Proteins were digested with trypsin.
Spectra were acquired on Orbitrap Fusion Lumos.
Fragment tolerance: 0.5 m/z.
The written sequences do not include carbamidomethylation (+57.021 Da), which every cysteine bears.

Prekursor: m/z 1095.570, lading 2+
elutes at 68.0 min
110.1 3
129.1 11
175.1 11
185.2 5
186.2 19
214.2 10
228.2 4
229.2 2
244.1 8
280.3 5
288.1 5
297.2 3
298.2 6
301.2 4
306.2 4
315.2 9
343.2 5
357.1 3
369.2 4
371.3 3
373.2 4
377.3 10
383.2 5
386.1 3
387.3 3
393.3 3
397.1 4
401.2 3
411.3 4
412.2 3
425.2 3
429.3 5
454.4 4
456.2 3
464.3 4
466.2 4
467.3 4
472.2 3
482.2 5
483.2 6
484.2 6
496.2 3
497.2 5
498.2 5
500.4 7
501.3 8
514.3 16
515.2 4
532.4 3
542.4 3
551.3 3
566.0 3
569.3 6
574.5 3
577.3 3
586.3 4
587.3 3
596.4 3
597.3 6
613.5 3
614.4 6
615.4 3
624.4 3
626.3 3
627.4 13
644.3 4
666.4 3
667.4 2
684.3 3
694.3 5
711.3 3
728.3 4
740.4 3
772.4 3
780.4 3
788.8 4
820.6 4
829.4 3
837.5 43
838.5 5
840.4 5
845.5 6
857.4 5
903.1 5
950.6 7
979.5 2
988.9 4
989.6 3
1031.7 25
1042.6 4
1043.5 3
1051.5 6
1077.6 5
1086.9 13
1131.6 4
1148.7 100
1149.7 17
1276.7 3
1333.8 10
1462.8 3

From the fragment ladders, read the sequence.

The precursor's neutral mass is 2189.125 Da, given m/z 1095.570 and charge 2+.

y ions read from the C-terminal end; the starting point is water plus a proton (19.018):
y1 175.1: +156.1 = R
y2 306.2: +131.1 = M
y3 377.3: +71.1 = A
y4 514.3: +137.0 = H
y5 627.4: +113.1 = L/I
y6 740.4: +113.0 = L/I
y7 837.5: +97.1 = P
y8 950.6: +113.1 = L/I
y10 1148.7: +198.1 = a gap (could be P + T, or V + V, in either order)
y11 1276.7: +128.0 = K/Q
y12 1333.8: +57.1 = G
y13 1462.8: +129.0 = E
Gap between the last y ion and the whole peptide (MH+): 727.3 = an unresolved gap

b ladder (N-terminus first), start = proton (1.007):
b2 214.2: +213.2 = a gap (could be G + R, or N + V, in either order)
b4 386.1: +171.9 = a gap (could be A + T, or D + G, in either order)
b5 501.3: +115.2 = D
b6 614.4: +113.1 = L/I
b7 728.3: +113.9 = N
b8 857.4: +129.1 = E
b10 1042.6: +185.2 = a gap (could be A + N, or G + K/Q, in either order)

The steps fix [213.2 Da][171.9 Da]DLNEG(K/Q)[198.1 Da]LPLLHAMR, where a mass stands for residues that they leave open. Each L may be isoleucine.

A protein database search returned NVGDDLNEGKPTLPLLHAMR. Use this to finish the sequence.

213.2: NV, 213.111 by calculation
171.9: GD, 172.048 by calculation
198.1: PT, 198.100 by calculation
Total: 2189.126 Da calculated, 2189.125 Da from the precursor.

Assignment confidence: 99%
Assignments:
175.1 y1
306.2 y2
377.3 y3
514.3 y4
627.4 y5
740.4 y6
837.5 y7
950.6 y8
1148.7 y10
1276.7 y11
1333.8 y12
1462.8 y13
845.5 y15++
903.1 y16++
214.2 b2
386.1 b4
501.3 b5
614.4 b6
728.3 b7
857.4 b8
1042.6 b10
820.6 y7-NH3
1131.6 y10-NH3
369.2 b4-NH3
483.2 b5-H2O
484.2 b5-NH3
596.4 b6-H2O
597.3 b6-NH3
711.3 b7-NH3
840.4 b8-NH3
186.2 a2
586.3 a6
829.4 a8
1086.9 prec-H2O++
110.1 imm(H)
515.2 y4 isotope
615.4 b6 isotope
838.5 y7 isotope
1043.5 b10 isotope
1149.7 y10 isotope